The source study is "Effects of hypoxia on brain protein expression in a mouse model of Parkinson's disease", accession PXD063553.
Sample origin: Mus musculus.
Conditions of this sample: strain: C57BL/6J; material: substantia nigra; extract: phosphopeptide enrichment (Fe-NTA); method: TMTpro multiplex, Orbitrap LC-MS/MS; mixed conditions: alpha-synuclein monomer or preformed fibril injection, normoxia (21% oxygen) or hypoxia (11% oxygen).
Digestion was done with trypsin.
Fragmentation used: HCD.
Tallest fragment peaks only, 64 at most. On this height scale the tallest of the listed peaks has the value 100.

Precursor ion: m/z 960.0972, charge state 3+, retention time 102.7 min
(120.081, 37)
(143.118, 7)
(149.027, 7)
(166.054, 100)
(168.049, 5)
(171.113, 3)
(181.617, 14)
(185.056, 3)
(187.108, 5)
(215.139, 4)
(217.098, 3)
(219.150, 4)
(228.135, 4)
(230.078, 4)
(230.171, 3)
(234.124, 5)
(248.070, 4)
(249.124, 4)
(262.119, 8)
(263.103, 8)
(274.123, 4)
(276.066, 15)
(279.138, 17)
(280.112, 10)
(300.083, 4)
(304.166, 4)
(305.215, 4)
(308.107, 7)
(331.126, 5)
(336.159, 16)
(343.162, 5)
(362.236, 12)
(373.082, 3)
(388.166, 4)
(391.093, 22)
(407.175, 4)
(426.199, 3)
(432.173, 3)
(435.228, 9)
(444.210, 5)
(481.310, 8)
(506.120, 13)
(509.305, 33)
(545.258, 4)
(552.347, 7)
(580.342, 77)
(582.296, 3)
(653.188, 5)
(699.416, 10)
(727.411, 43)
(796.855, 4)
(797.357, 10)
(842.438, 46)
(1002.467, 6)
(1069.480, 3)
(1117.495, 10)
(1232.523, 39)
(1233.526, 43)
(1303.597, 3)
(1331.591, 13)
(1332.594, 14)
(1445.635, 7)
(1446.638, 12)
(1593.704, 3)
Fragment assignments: y1 +M(ox) (166.054) | y2 +L (279.138) | y3 +G (336.159) | y4 +V (435.228) | y5 +F (582.296) | b1 +(tmtpro)-G (362.236) | b2 +F (509.305) | b3 +A (580.342) | b4 +F (727.411) | b5 +D (842.438) | b6 +C(cam) (1002.467) | b7 +D (1117.495) | b8 +D (1232.523) | b9 +V (1331.591) | b10 +N (1445.635) | y2-64 (215.139) | a2 (481.310) | a3 (552.347) | a4 (699.416) | a9 (1303.597) | int. GL-28 (143.118) | int. GL (171.113) | int. NL (228.135) | int. DN (230.078) | int. NF-28 (234.124) | int. DC(cam)-28 (248.070) | int. FT (249.124) | int. NF (262.119) | int. FD (263.103) | int. LC(cam) (274.123) | int. DC(cam) (276.066) | int. C(cam)F-28 (280.112) | int. FVG (304.166) | int. C(cam)F (308.107) | int. TDN (331.126) | int. DNL (343.162) | int. NLC(cam) (388.166) | int. DC(cam)D (391.093) | int. C(cam)FV (407.175) | int. TTDN (432.173) | int. TDNL (444.210) | int. DC(cam)DD (506.120) | imm. F (120.081) | tag ion (305.215) | b8 13C (1233.526) | b9 13C (1332.594) | b10 13C (1446.638)
Candidate: (tmtpro)-GFAFDC(cam)DDVNFTTDNLC(cam)FVGLM(ox) 99%
Mods: a TMTpro tag on the N-terminus, carbamidomethylation on C6, carbamidomethylation on C17 and oxidation on M22
Molecular formula: C120[13C]7H185N27[15N]2O41S3
Theoretical neutral mass: 2877.2620 Da
Mass error: +2.7 ppm
Intensity explained: 89%
From protein: Sodium/potassium-transporting ATPase subunit alpha-3 (Atp1a3, Q6PIC6)
Residues: 558-579
Species: Mus musculus
Neutral mass: 2877.270 Da
Order not shown by the fragments: F11-C17